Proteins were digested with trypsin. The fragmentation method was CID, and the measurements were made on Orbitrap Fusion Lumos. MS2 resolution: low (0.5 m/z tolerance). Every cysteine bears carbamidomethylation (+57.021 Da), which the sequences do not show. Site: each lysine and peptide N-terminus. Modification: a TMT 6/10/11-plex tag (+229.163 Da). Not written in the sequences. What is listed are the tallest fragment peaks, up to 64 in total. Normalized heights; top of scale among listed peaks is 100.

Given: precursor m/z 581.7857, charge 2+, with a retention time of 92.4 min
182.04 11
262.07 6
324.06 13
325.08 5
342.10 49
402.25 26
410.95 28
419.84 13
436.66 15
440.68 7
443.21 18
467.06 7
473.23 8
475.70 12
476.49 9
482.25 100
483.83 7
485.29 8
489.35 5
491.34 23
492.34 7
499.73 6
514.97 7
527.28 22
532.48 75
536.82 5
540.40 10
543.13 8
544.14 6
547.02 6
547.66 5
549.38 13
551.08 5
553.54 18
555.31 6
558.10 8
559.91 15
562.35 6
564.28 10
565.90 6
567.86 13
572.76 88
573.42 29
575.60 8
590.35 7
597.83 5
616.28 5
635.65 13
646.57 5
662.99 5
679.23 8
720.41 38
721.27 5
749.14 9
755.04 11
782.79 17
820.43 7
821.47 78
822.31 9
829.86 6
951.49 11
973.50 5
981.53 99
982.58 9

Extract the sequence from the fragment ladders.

Given a precursor m/z of 581.7857 and a charge of 2+, the neutral mass equals 1161.557 Da.

The y ladder begins at 19.018 (water plus a proton) and is read from the C-terminus:
y1 182.04: +163.02 = Y
y2 342.10: +160.06 = C(+57.02)
y3 443.21: +101.11 = T
y4 590.35: +147.14 = F
y6 820.43: +230.08 = a gap that fits D + D, or E + T, or M + V (order open)
Final y -> MH+: 342.13 = L/I with the terminal +229.16

The b-ion series, read from the N-terminus, with a start of 1.007 (one proton):
b? 720.41: +719.40 = residues not identified by this step
b? 821.47: +101.06 = T
b? 981.53: +160.06 = C(+57.02)
From the last b ion up to MH+ less water: 163.02 = Y

These singly charged ions give only part of the sequence: L[230.08]FTCY. Any L could be I.

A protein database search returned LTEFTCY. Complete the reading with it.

TE accounts for the 230.08 gap (calc. 230.090).
Total: 1161.558 Da calculated, 1161.557 Da from the precursor.

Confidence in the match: 95%
Annotation: [(182.04, "y1"), (324.06, "y2-H2O"), (342.10, "y2"), (443.21, "y3"), (555.31, "b3-H2O"), (572.76, "precursor-H2O^2"), (590.35, "y4"), (720.41, "b4"), (721.27, "b4 isotope"), (820.43, "y6"), (821.47, "b5"), (822.31, "b5 isotope"), (981.53, "b6"), (982.58, "b6 isotope")]